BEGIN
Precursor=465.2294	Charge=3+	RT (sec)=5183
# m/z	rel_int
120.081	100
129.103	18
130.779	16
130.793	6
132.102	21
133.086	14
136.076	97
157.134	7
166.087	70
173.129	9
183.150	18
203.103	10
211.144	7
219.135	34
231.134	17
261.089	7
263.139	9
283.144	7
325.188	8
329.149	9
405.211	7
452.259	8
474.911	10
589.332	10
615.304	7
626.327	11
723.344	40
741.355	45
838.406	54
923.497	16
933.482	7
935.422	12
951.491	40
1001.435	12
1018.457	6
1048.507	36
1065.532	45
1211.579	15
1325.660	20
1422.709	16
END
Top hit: REKPDDPLNYF (confidence 99%)
Mods: none
Molecular formula: C63H92N16O20
Calculated mass: 1392.6674 Da
Precursor error: -0.7 ppm
Cleavages seen: 6 of 10
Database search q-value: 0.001
From protein: NADH dehydrogenase [ubiquinone] 1 alpha subcomplex subunit 11 (NDUFA11, Q86Y39)
Taxon: Homo sapiens
Measured neutral mass: 1392.666 Da
Peak assignments:
166.09,y1
329.15,y2
626.33,b5
741.36,b6
838.41,b7
951.49,b8
1065.53,b9
723.34,b6-H2O
933.48,b8-H2O
1048.51,b9-NH3
1211.58,b10-NH3
923.50,a8
183.15,int. PL-CO
211.14,int. PL
325.19,int. PLN
120.08,immonium F
136.08,immonium Y

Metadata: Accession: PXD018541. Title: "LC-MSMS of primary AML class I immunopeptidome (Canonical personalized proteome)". The sample was prepared from Homo sapiens. Recorded for this sample: material: xenograft tumor from NSG mouse; clinical group: acute myeloid leukemia; extract: MHC class I peptides. The peptides were analyzed without enzymatic digestion. Note that the instrument was Q Exactive HF.